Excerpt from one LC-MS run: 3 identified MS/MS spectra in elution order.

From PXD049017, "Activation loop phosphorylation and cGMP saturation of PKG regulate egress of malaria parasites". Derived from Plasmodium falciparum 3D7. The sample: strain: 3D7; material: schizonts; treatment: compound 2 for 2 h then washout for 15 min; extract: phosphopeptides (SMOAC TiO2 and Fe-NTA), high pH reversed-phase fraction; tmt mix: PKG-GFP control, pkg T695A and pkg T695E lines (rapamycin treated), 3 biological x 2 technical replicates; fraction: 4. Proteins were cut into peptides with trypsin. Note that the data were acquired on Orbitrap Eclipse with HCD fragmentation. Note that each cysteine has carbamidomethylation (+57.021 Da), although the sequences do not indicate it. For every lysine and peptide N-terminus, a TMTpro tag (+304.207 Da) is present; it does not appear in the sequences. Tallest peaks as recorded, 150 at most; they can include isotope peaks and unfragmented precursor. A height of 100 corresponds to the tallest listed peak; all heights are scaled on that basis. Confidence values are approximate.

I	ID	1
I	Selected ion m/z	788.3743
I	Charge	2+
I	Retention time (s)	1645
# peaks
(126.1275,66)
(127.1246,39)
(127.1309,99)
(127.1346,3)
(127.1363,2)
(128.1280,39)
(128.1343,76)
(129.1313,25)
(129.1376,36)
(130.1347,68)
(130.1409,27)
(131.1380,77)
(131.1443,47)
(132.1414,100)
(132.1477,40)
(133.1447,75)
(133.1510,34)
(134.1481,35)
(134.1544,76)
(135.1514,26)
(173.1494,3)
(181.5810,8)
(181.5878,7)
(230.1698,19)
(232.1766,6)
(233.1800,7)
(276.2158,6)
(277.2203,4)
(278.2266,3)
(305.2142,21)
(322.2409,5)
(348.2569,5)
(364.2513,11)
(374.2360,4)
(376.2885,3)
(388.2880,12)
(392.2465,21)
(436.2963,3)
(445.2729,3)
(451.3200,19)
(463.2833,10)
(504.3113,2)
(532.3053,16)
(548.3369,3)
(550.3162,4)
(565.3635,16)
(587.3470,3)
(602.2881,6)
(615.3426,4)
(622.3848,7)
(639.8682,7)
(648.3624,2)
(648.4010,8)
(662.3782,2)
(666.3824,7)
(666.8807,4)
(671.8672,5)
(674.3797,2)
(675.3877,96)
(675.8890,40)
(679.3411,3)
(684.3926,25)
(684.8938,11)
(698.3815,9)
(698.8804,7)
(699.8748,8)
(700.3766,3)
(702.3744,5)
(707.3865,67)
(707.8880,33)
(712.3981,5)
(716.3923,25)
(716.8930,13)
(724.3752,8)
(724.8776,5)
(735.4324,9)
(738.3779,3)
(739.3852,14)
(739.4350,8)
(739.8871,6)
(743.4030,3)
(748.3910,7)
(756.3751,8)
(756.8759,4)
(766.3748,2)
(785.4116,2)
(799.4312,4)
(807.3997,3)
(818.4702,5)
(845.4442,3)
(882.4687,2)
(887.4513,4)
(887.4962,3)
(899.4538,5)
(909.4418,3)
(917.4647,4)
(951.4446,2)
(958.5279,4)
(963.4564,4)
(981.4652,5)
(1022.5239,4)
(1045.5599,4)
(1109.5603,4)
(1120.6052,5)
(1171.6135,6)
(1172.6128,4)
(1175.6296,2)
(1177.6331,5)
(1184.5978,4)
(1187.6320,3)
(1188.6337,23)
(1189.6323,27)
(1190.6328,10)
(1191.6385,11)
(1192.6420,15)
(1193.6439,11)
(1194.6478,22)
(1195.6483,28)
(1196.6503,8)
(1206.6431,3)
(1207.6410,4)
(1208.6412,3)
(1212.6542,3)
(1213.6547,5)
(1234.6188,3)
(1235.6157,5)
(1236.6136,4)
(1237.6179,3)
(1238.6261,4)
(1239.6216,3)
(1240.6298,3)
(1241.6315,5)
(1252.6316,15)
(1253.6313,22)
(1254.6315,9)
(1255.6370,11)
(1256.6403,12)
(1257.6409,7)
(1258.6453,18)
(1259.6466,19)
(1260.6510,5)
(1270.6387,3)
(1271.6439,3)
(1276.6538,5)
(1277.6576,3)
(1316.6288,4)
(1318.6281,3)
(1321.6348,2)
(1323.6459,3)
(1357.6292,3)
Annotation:
  451.3200 y1
  565.3635 y2
  712.3981 y3
  799.4312 y4
  392.2465 b1
  463.2833 b2
  548.3369 y2-NH3
  648.4010 y3-CH4SO
  735.4324 y4-CH4SO
  882.4687 y5-CH4SO
  445.2729 b2-H2O
  532.3053 b3-H3PO4
  679.3411 b4-H3PO4
  766.3748 b5-H3PO4
  364.2513 a1
  602.2881 a3
  739.3852 precursor-H3PO4 2+
  756.3751 precursor-CH4SO 2+
  305.2142 whole tag
  126.1275 reporter
  127.1246 reporter
  127.1309 reporter
  127.1346 reporter
  127.1363 reporter
  128.1280 reporter
  128.1343 reporter
  129.1313 reporter
  129.1376 reporter
  130.1347 reporter
  130.1409 reporter
  131.1380 reporter
  131.1443 reporter
  132.1414 reporter
  132.1477 reporter
  133.1447 reporter
  133.1510 reporter
  134.1481 reporter
  134.1544 reporter
  135.1514 reporter
  739.8871 precursor-H3PO4 2+ isotope
  756.8759 precursor-CH4SO 2+ isotope
Likeliest peptide: SAS(ph)M(ox)SM(ox)NK
Match probability: 85%
Competing matches: SASM(ox)S(ph)M(ox)NK 5%
Positional isomers that this scan does not fully resolve.
PTMs: phosphorylation on S3, oxidation on M4 and oxidation on M6 | Theoretical neutral mass: 1574.7331 Da | Precursor mass error: +0.6 ppm | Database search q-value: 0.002 | Taxon: Plasmodium falciparum | Observed mass: 1574.734 Da

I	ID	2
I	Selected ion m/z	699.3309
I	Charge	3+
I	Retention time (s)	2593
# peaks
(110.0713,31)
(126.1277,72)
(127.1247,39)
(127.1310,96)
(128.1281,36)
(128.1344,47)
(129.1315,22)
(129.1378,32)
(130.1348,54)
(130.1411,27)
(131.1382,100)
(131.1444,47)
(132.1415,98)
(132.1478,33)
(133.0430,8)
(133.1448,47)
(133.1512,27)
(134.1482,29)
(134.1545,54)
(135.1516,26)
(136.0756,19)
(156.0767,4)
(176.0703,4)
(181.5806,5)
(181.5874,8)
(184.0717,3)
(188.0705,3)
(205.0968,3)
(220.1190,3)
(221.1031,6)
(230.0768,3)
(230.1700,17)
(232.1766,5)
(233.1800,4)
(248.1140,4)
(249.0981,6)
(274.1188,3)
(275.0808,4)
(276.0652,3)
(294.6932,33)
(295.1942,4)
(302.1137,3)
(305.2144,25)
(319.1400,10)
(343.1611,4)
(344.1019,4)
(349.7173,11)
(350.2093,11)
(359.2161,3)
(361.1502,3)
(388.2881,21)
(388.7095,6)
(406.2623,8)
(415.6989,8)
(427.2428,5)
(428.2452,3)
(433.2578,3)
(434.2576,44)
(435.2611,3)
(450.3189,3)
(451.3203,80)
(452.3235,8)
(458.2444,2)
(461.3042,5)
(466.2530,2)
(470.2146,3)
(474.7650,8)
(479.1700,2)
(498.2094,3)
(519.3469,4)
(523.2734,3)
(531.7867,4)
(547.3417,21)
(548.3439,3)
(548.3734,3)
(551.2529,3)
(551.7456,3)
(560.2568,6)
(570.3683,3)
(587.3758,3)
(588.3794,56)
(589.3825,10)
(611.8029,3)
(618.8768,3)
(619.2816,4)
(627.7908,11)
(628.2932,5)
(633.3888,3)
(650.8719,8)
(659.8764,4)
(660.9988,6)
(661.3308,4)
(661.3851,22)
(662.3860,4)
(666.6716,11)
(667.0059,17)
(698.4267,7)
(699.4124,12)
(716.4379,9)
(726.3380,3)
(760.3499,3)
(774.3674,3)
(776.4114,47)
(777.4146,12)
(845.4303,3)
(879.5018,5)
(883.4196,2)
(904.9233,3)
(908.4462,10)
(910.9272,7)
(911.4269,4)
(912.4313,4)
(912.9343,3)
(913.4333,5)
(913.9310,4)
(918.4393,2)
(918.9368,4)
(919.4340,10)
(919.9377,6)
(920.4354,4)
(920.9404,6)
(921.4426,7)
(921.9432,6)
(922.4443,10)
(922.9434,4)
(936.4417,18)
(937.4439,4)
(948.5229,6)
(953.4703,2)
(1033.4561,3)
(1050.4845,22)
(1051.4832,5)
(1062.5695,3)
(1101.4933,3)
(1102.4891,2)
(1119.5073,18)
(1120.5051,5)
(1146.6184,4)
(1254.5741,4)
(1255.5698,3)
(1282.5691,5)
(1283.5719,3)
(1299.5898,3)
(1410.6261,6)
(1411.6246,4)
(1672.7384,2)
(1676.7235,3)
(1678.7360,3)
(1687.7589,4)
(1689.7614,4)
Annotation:
  451.3203 y1
  588.3794 y2
  294.6932 y2 2+
  716.4379 y3
  879.5018 y4
  434.2576 b1
  547.3417 b2
  661.3851 b3
  776.4114 b4
  936.4417 b5
  1050.4845 b6
  570.3683 y2-H2O
  698.4267 y3-H2O
  350.2093 y3-NH3 2+
  948.5229 y5-H3PO4
  474.7650 y5-H3PO4 2+
  1062.5695 y6-H3PO4
  531.7867 y6-H3PO4 2+
  611.8029 y7-H3PO4 2+
  726.3380 y9-H3PO4 2+
  918.4393 b5-H2O
  1033.4561 b6-NH3
  1119.5073 b7-H3PO4
  1282.5691 b8-H3PO4
  1410.6261 b9-H3PO4
  406.2623 a1
  519.3469 a2
  633.3888 a3
  908.4462 a5
  666.6716 precursor-H3PO4 3+
  230.0768 internal ND
  275.0808 internal CN
  276.0652 internal DC
  343.1611 internal LND
  110.0713 imm. H
  133.0430 imm. C(cam)
  136.0756 imm. Y
  305.2144 whole tag
  126.1277 reporter
  127.1247 reporter
  127.1310 reporter
  128.1281 reporter
  128.1344 reporter
  129.1315 reporter
  129.1378 reporter
  130.1348 reporter
  130.1411 reporter
  131.1382 reporter
  131.1444 reporter
  132.1415 reporter
  132.1478 reporter
  133.1448 reporter
  133.1512 reporter
  134.1482 reporter
  134.1545 reporter
  135.1516 reporter
  295.1942 y2 2+ isotope
  435.2611 b1 isotope
  452.3235 y1 isotope
  548.3439 b2 isotope
  589.3825 y2 isotope
  662.3860 b3 isotope
  667.0059 precursor-H3PO4 3+ isotope
  777.4146 b4 isotope
  937.4439 b5 isotope
  1051.4832 b6 isotope
  1120.5051 b7-H3PO4 isotope
  1283.5719 b8-H3PO4 isotope
  1411.6246 b9-H3PO4 isotope
Likeliest peptide: ELNDCNS(ph)YQHK
Match probability: 99%
PTMs: phosphorylation on S7 | Theoretical neutral mass: 2094.9691 Da | Precursor mass error: +0.8 ppm | Taxon: Plasmodium falciparum | Observed mass: 2094.971 Da

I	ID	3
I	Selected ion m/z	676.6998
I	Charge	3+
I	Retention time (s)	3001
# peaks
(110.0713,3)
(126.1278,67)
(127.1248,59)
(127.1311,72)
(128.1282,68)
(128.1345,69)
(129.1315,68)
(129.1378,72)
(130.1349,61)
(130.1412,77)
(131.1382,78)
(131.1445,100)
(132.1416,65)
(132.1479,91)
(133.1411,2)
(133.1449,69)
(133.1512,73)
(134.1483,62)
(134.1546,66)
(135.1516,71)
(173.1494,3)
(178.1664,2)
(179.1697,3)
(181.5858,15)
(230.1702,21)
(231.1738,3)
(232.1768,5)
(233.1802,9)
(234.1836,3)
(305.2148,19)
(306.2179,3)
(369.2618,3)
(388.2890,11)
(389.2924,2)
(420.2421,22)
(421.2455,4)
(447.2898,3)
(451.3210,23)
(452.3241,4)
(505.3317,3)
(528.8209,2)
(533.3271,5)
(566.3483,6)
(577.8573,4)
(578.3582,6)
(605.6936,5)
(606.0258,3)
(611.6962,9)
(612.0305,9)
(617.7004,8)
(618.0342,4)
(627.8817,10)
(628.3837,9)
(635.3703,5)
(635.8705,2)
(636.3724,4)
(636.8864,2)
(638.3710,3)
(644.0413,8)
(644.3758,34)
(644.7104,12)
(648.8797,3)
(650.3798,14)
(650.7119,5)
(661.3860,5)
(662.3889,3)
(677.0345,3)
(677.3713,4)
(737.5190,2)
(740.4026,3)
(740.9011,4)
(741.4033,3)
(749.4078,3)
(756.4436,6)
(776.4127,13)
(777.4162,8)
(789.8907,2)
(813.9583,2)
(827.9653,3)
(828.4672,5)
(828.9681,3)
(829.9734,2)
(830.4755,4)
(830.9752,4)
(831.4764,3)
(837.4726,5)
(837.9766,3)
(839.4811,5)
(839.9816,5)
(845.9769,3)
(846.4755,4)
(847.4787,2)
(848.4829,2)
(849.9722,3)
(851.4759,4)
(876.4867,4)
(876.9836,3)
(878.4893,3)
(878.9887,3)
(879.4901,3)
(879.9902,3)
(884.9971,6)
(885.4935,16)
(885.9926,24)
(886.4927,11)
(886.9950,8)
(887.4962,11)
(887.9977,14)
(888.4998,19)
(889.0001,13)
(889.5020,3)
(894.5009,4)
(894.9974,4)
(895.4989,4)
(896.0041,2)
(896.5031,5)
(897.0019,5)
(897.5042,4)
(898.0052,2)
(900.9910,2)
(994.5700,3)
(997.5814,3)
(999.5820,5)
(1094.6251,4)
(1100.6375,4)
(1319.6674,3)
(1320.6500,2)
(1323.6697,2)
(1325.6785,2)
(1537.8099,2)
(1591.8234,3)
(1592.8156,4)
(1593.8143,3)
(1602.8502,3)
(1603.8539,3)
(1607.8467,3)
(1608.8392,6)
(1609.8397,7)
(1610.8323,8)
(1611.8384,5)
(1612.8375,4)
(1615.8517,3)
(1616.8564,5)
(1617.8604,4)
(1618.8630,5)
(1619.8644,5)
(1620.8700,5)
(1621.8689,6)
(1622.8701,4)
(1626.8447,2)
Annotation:
  451.3210 y1
  566.3483 y2
  1608.8392 y8
  420.2421 b1
  533.3271 b2
  661.3860 b3
  776.4127 b4
  635.3703 y3-H3PO4
  577.8573 y5-H3PO4 2+
  1591.8234 y8-NH3
  740.4026 b8-H3PO4 2+
  505.3317 a2
  644.0413 precursor-H3PO4 3+
  305.2148 whole tag
  126.1278 reporter
  127.1248 reporter
  127.1311 reporter
  128.1282 reporter
  128.1345 reporter
  129.1315 reporter
  129.1378 reporter
  130.1349 reporter
  130.1412 reporter
  131.1382 reporter
  131.1445 reporter
  132.1416 reporter
  132.1479 reporter
  133.1411 reporter
  133.1449 reporter
  133.1512 reporter
  134.1483 reporter
  134.1546 reporter
  135.1516 reporter
  306.2179 whole tag isotope
  421.2455 b1 isotope
  452.3241 y1 isotope
  578.3582 y5-H3PO4 2+ isotope
  636.3724 y3-H3PO4 isotope
  662.3889 b3 isotope
  740.9011 b8-H3PO4 2+ isotope
  741.4033 b8-H3PO4 2+ 2nd isotope
  777.4162 b4 isotope
  1592.8156 y8-NH3 isotope
  1593.8143 y8-NH3 2nd isotope
  1609.8397 y8 isotope
  1610.8323 y8 2nd isotope
  1611.8384 y8 3rd isotope
Likeliest peptide: DLQDSKS(ph)DK
Match probability: 90%
Competing matches: DLQDS(ph)KSDK 10%
Positional isomers that this scan does not fully resolve.
PTMs: phosphorylation on S7 | Theoretical neutral mass: 2027.0758 Da | Precursor mass error: +0.9 ppm | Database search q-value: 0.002 | Taxon: Plasmodium falciparum | Observed mass: 2027.078 Da